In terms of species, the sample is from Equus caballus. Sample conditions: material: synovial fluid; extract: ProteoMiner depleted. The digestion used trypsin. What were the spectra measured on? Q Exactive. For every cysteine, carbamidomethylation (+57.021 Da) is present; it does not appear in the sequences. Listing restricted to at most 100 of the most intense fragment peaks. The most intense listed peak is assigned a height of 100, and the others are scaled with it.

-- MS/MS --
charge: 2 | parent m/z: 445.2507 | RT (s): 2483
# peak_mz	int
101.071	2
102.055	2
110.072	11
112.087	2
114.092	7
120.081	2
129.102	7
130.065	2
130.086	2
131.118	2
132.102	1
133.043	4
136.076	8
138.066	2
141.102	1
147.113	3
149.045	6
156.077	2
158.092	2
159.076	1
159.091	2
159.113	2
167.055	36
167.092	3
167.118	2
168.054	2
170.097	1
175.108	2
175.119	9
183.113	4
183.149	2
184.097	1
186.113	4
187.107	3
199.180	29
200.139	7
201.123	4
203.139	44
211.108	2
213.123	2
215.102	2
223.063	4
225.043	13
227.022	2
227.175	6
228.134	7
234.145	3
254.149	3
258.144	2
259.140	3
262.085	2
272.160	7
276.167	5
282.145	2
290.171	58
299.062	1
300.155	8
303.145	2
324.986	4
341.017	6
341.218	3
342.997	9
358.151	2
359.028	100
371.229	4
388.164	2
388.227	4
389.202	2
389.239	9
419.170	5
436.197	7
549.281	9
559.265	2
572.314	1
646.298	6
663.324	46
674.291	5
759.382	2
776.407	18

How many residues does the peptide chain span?
7 residues in total.

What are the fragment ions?
R-NH3 immonium = 112.087 | C(cam) immonium = 133.043 | y1-NH3 = 158.092 | y1 = 175.119 | a2 = 199.180 | b2 = 227.175 | y2-NH3 = 259.140 | y2 = 276.167 | b3 = 341.218 | NLC internal = 388.164 | y3-NH3 = 419.170 | y3 = 436.197 | y4 = 549.281 | y5-NH3 = 646.298 | y5 = 663.324 | y6-NH3 = 759.382 | y6 = 776.407

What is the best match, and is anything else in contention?
ILNLCTR
Confidence: almost certain

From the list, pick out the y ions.
y1, y2, y3, y4, y5 and y6.